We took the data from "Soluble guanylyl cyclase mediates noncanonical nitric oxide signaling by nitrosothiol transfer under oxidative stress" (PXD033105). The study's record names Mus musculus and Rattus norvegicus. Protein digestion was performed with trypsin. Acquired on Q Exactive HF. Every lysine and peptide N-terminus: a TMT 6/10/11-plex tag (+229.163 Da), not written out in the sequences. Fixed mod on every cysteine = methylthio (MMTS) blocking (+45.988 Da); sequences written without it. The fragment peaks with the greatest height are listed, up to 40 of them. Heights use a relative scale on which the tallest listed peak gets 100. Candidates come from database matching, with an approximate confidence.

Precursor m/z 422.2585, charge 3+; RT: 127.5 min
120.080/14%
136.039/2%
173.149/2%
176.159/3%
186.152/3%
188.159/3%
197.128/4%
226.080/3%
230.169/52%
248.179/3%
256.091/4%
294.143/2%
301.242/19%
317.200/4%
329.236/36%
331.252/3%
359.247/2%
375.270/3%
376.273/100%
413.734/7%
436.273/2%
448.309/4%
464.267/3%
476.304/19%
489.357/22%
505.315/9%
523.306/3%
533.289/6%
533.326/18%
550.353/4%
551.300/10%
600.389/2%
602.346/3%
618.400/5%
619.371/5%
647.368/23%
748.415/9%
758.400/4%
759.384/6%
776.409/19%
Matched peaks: 376.273 [y1], 230.169 [tag ion], 329.236 [b1], 647.368 [b4], 489.357 [y2], 301.242 [a1], 476.304 [b2], 776.409 [b5], 533.326 [b3], 120.080 [imm. F], 748.415 [a5], 759.384 [b5-NH3], 619.371 [a4], 618.400 [y3], 758.400 [b5-H2O], 448.309 [a2], 600.389 [y3-H2O], 359.247 [y1-NH3]
Best hit: VFGNEIK 99%
Chemical formula: C53[13C]8H99N11[15N]2O15; Calculated monoisotopic mass: 1263.7593 Da; Error: -4.4 ppm; Backbone bonds with an ion: 6 of 6; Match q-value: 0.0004; Residues the ladder does not order: none